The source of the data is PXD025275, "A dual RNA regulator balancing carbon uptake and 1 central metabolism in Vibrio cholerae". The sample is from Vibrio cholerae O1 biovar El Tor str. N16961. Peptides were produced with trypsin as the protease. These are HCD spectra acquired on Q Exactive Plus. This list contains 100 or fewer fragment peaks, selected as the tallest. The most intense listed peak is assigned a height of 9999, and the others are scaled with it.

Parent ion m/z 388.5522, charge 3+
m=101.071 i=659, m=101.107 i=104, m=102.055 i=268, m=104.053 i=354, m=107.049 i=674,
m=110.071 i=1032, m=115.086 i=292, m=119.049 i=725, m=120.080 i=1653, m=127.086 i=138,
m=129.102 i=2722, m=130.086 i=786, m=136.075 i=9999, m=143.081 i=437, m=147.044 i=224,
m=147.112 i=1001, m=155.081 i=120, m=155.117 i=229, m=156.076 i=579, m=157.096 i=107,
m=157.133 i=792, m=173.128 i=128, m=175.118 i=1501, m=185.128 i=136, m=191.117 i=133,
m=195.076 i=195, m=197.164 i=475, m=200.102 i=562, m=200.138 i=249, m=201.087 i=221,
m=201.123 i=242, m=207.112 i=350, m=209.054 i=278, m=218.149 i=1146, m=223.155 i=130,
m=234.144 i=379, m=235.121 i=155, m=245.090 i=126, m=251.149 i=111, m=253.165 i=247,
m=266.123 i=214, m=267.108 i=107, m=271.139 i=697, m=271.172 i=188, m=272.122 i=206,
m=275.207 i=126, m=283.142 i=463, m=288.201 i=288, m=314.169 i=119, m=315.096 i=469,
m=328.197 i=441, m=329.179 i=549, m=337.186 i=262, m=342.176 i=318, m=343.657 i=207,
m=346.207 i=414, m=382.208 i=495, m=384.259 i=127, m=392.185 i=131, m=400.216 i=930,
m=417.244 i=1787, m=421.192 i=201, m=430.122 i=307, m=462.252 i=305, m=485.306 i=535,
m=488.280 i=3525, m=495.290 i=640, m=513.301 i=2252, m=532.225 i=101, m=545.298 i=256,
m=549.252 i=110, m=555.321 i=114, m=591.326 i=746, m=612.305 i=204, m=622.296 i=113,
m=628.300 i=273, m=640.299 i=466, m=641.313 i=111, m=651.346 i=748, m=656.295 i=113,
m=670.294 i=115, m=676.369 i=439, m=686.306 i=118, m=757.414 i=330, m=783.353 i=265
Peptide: KAAELYAAQAK
Confidence: very strong
Modified residues: none
Calculated mass: 1162.6346 Da
Mass error: +0.1 ppm
Matched intensity: 66%
Cleavages seen: 9 of 10
From protein: NAD(P) transhydrogenase subunit alpha (VC_A0563, Q9KM26)
Residues: 237-247
Species: Vibrio cholerae
Measured neutral mass: 1162.635 Da
Order taken from the database: K1-A2
Ions assigned: {"y1": 147.112, "y2": 218.149, "y3": 346.207, "y4": 417.244, "y5": 488.280, "y6": 651.346, "b2": 200.138, "b3": 271.172, "b4": 400.216, "b5": 513.301, "b6": 676.369, "y1-H2O": 129.102, "y1-NH3": 130.086, "y2-NH3": 201.123, "y3-H2O": 328.197, "y3-NH3": 329.179, "b3-H2O": 253.165, "b3-H2O 2+": 127.086, "b4-H2O": 382.208, "b5-H2O": 495.290, "a1": 101.107, "a5": 485.306, "int. AA-CO": 115.086, "int. AA": 143.081, "int. AQ": 200.102, "int. AE": 201.087, "int. AAQ": 271.139, "int. AAE": 272.122, "int. AEL": 314.169, "int. AAQA": 342.176, "immonium Q": 101.071, "immonium E": 102.055, "immonium Y": 136.075}